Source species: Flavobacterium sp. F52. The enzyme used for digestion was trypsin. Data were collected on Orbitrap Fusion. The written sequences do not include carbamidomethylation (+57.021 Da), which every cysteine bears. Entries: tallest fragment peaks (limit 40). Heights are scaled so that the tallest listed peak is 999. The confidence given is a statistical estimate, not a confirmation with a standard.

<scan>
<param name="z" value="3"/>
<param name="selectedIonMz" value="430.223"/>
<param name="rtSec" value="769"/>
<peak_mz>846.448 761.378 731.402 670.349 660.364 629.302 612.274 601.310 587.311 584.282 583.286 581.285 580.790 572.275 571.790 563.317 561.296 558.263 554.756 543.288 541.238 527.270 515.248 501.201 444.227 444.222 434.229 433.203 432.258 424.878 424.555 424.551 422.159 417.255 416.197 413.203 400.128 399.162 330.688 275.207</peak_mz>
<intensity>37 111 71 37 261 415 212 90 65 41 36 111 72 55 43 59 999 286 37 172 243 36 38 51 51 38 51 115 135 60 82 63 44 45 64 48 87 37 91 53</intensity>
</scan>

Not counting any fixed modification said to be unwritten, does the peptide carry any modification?
Negative.

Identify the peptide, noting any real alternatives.
KWENAVEERK
Assignment confidence: 99%

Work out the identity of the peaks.
y4 at 561.296, b5 at 629.302, b4 at 558.263, y5 at 660.364, b4-NH3 at 541.238, b5-NH3 at 612.274, y4-H2O at 543.288, y3 at 432.258, y5++ at 330.688, a5 at 601.310, y9++ at 580.790, y6 at 731.402, p-NH3+++ at 424.551, y9-NH3++ at 572.275, b9++ at 571.790, b3 at 444.222

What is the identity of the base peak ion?
The signal at m/z 561.296 is annotated y4: the last 4 residues (EERK), charge 1+.

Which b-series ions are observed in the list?
b3, b4, b5 and b9.